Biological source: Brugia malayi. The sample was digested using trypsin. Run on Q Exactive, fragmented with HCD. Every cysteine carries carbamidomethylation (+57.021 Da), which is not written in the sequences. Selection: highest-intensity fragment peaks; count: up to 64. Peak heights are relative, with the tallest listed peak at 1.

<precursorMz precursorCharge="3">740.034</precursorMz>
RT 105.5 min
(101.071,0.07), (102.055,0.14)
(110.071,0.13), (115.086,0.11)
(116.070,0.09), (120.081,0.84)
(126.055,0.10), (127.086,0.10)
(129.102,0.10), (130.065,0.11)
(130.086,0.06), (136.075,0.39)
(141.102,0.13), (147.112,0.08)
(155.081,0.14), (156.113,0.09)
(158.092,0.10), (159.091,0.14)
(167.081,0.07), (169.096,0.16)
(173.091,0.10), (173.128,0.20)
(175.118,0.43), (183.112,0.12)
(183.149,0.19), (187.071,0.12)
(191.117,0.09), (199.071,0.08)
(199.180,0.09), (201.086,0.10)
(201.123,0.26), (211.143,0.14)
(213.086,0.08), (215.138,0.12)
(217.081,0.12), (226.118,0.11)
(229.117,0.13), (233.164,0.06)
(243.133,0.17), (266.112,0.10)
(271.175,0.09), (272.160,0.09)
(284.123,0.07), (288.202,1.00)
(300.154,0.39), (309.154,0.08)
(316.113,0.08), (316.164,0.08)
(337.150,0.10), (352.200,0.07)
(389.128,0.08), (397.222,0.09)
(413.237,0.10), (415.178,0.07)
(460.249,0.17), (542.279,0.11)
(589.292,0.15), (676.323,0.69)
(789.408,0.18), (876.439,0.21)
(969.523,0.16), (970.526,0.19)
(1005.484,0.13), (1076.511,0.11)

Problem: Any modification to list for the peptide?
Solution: No modification to report.

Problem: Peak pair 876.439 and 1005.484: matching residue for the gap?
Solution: The residue matching the gap of 129.045 is glutamate (E), residue mass 129.043.

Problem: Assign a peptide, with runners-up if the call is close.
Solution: ADIIEVEGPAFAESISEGDIR, 99%

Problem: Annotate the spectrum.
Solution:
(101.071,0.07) unknown, (102.055,0.14) imm. E
(110.071,0.13) unknown, (115.086,0.11) unknown
(116.070,0.09) unknown, (120.081,0.84) imm. F
(126.055,0.10) unknown, (127.086,0.10) internal-GP-CO
(129.102,0.10) unknown, (130.065,0.11) unknown
(130.086,0.06) unknown, (136.075,0.39) unknown
(141.102,0.13) internal-PA-CO, (147.112,0.08) unknown
(155.081,0.14) internal-GP, (156.113,0.09) unknown
(158.092,0.10) y1-NH3+, (159.091,0.14) unknown
(167.081,0.07) unknown, (169.096,0.16) internal-PA
(173.091,0.10) internal-AE-CO, (173.128,0.20) internal-SI-CO
(175.118,0.43) y1+, (183.112,0.12) internal-SI-H2O
(183.149,0.19) unknown, (187.071,0.12) b2+
(191.117,0.09) unknown, (199.071,0.08) internal-ES-H2O
(199.180,0.09) unknown, (201.086,0.10) internal-AE
(201.123,0.26) internal-SI, (211.143,0.14) unknown
(213.086,0.08) unknown, (215.138,0.12) internal-IE-CO
(217.081,0.12) internal-ES, (226.118,0.11) internal-GPA
(229.117,0.13) internal-DI, (233.164,0.06) unknown
(243.133,0.17) internal-IE, (266.112,0.10) internal-EGP-H2O
(271.175,0.09) y2-NH3+, (272.160,0.09) a3+
(284.123,0.07) internal-EGP, (288.202,1.00) y2+
(300.154,0.39) b3+, (309.154,0.08) unknown
(316.113,0.08) unknown, (316.164,0.08) internal-PAF
(337.150,0.10) unknown, (352.200,0.07) unknown
(389.128,0.08) internal-SEGD, (397.222,0.09) unknown
(413.237,0.10) b4+, (415.178,0.07) internal-EVEG
(460.249,0.17) y4+, (542.279,0.11) b5+
(589.292,0.15) y5+, (676.323,0.69) y6+
(789.408,0.18) y7+, (876.439,0.21) y8+
(969.523,0.16) unknown, (970.526,0.19) unknown
(1005.484,0.13) y9+, (1076.511,0.11) y10+